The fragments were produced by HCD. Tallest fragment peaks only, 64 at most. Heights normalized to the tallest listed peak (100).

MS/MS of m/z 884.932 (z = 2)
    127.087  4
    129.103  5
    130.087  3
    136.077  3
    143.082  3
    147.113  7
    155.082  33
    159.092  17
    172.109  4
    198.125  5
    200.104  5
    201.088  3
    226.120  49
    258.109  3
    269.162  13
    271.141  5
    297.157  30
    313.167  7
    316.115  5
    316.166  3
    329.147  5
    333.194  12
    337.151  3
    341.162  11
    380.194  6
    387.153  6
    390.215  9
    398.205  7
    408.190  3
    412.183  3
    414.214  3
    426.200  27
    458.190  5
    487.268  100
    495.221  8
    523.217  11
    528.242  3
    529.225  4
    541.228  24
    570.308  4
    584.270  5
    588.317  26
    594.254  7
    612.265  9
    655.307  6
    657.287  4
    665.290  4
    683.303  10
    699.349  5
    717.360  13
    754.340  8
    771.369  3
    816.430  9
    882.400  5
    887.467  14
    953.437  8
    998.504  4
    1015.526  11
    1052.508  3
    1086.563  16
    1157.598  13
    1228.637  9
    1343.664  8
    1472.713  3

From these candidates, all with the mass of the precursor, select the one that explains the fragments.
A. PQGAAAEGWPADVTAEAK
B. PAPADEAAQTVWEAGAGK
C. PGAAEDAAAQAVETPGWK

C, namely PGAAEDAAAQAVETPGWK.

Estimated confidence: 0.99
Marked peaks: y1 at 147.113 | y2 at 333.194 | y3 at 390.215 | y4 at 487.268 | y5 at 588.317 | y6 at 717.360 | y7 at 816.430 | y8 at 887.467 | y9 at 1015.526 | y10 at 1086.563 | y11 at 1157.598 | y12 at 1228.637 | y13 at 1343.664 | y14 at 1472.713 | b2 at 155.082 | b3 at 226.120 | b4 at 297.157 | b5 at 426.200 | b6 at 541.228 | b7 at 612.265 | b8 at 683.303 | b9 at 754.340 | b10 at 882.400 | b11 at 953.437 | b12 at 1052.508 | y1-18 at 129.103 | y1-17 at 130.087 | y2-17 at 316.166 | y5-18 at 570.308 | y6-18 at 699.349 | y9-17 at 998.504 | b5-18 at 408.190 | b6-18 at 523.217 | b7-18 at 594.254 | b8-18 at 665.290 | a2 at 127.087 | a3 at 198.125 | a4 at 269.162 | a5 at 398.205 | a7 at 584.270 | a8 at 655.307 | AA internal at 143.082 | AQ-28 internal at 172.109 | AQ internal at 200.104 | AE internal at 201.088 | DAA internal at 258.109 | AAQ internal at 271.141 | AED internal at 316.115 | GAAE internal at 329.147 | PGW internal at 341.162 | AAED internal at 387.153 | W immonium at 159.092